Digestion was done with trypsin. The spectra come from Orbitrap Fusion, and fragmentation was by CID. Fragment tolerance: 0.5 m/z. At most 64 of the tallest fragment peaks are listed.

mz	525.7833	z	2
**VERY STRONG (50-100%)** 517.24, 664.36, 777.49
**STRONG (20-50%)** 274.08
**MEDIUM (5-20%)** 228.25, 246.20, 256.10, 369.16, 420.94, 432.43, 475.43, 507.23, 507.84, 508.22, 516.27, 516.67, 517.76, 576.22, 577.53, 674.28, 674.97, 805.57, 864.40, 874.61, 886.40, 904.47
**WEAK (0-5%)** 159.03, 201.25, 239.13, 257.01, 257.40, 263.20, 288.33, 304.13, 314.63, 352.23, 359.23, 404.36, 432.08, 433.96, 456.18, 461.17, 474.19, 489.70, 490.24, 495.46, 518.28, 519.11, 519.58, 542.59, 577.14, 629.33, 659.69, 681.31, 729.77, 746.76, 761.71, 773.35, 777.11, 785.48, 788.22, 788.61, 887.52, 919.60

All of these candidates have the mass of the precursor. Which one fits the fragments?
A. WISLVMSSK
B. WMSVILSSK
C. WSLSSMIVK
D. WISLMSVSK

Answer: C, WSLSSMIVK. Counting the matched b and y ions gives 4 for A, 5 for B, 12 for C and 4 for D.

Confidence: almost certain, 99%
Fragment matches: y2-H2O = 228.25, y2 = 246.20, b2-H2O = 256.10, b2 = 274.08, b3-H2O = 369.16, b4-H2O = 456.18, b4 = 474.19, y4 = 490.24, parent-H2O^2+ = 517.24, y5 = 577.53, y6 = 664.36, b6-H2O = 674.28, y7 = 777.49, y8 = 864.40, b8-H2O = 886.40, b8-H2O isotope = 887.52, b8 = 904.47